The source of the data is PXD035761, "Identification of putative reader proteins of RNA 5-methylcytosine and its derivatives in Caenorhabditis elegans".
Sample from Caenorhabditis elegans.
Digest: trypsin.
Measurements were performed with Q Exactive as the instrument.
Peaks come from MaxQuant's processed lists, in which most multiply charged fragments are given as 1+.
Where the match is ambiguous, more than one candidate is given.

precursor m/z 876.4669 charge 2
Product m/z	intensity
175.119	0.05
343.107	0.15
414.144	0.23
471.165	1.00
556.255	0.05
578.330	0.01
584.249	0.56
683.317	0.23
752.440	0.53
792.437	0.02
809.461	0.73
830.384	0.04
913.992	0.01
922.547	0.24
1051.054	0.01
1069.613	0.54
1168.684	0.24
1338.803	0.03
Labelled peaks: 175.119: y1, 752.440: y7, 809.461: y8, 922.547: y9, 1069.613: y10, 1168.684: y11, 343.107: b3, 414.144: b4, 471.165: b5, 584.249: b6, 683.317: b7, 830.384: b8, 792.437: y8-NH3, 556.255: a6, 578.330: internal PPAQAI
Putative peptide: C[Pyro-carbamidomethyl]AQAGLVFIGPPAQAIR
Certainty: likely, 70%
Alternative assignments: none
Precursor neutral mass: 1750.919 Da